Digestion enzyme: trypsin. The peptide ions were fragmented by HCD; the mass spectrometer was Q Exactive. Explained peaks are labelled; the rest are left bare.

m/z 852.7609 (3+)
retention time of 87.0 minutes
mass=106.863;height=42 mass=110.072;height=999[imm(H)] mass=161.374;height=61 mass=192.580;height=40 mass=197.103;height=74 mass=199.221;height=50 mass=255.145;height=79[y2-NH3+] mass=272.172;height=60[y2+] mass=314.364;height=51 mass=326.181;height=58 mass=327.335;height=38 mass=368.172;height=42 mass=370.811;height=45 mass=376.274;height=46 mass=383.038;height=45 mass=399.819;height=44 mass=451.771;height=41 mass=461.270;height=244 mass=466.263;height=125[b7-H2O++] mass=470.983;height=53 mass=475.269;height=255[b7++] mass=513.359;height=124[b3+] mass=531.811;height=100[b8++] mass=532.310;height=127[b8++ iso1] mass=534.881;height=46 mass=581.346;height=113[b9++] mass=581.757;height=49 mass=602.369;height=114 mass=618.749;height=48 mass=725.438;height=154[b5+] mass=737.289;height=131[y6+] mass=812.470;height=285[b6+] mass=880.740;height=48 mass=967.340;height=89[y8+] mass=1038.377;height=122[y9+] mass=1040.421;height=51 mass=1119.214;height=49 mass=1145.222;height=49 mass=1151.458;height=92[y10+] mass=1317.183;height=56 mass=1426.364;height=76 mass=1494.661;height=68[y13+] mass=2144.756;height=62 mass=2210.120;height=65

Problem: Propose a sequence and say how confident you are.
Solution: (+229.16)-LGIPDSHIVLMLADDMAC(+45.99)NPR [firm]

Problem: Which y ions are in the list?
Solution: y2, y6, y8, y9, y10 and y13.

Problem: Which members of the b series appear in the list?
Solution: b3, b5, b6, b7, b8 and b9.

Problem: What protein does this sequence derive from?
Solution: GPI-anchor transamidase (G1SPG6), residues 75 to 95.